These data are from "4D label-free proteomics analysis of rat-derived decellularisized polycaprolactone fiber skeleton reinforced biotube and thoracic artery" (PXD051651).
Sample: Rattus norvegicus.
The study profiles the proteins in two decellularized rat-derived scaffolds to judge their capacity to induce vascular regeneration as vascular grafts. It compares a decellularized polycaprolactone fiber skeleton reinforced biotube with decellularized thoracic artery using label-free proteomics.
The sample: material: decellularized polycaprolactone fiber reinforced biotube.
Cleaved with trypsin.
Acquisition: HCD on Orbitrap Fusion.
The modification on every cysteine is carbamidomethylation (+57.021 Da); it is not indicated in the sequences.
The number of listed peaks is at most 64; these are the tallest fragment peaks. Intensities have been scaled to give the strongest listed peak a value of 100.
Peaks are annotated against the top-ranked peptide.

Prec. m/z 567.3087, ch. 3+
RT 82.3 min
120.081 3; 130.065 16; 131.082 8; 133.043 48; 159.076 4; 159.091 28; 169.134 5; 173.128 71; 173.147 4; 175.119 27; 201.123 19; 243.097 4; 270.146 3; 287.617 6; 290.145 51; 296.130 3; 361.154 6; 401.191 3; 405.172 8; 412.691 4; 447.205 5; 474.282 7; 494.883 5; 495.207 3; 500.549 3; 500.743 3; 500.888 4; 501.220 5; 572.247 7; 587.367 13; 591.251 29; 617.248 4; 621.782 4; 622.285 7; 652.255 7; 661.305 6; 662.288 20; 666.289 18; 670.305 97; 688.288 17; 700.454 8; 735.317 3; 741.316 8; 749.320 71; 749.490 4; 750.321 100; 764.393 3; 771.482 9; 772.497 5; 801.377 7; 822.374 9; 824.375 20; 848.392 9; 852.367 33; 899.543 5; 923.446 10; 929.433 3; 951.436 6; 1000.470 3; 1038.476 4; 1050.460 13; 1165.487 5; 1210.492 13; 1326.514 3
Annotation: imm(W) at 159.09, y1 at 175.12, b6 at 688.29, y4 at 587.37, y6 at 771.48, y5 at 700.45, b7 at 801.38, y3 at 474.28, y7 at 899.54, b5 at 617.25, b9^2+ at 500.74, b8 at 929.43, b7^2+ at 401.19, b9 at 1000.47
Hits:
#1 SRDEEALQALIWLR 0.90
Molecular formula: C75H122N22O23; Mass error: -0.6 ppm; Bonds covered: 8 of 13; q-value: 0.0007; Observed mass: 1698.904 Da